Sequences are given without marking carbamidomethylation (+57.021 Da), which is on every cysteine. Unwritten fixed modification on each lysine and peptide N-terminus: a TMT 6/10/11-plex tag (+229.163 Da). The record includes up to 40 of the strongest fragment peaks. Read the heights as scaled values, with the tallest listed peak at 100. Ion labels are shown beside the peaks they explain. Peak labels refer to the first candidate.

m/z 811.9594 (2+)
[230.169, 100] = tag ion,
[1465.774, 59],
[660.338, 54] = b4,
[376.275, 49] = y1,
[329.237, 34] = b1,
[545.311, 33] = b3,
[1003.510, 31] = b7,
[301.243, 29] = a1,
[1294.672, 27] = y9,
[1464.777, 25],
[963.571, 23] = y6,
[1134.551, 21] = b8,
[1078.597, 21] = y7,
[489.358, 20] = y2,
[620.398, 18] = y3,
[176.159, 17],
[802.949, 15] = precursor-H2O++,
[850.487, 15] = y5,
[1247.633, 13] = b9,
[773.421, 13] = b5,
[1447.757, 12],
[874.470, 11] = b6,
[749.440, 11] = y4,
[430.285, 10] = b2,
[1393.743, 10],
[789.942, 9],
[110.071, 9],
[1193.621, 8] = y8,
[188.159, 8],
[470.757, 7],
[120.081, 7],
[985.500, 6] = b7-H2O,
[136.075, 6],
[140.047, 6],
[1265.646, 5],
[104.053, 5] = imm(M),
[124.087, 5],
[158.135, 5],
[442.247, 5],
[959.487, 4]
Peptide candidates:
1) VTDDLTEMLK | confident, 99%
Molecular formula: C65[13C]8H125N13[15N]2O23S | Precursor error: +2.5 ppm | Explained intensity: 74% | Protein: Elongation factor 1-delta (NEMVEDRAFT_v1g219557, A7SYL3) | Precursor neutral mass: 1621.904 Da

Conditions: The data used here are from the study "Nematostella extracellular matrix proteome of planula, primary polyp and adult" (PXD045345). Taxonomy: Nematostella vectensis. Experimental condition: material: decellularized mesoglea (extracellular matrix). Digest: trypsin. Data were collected on Q Exactive.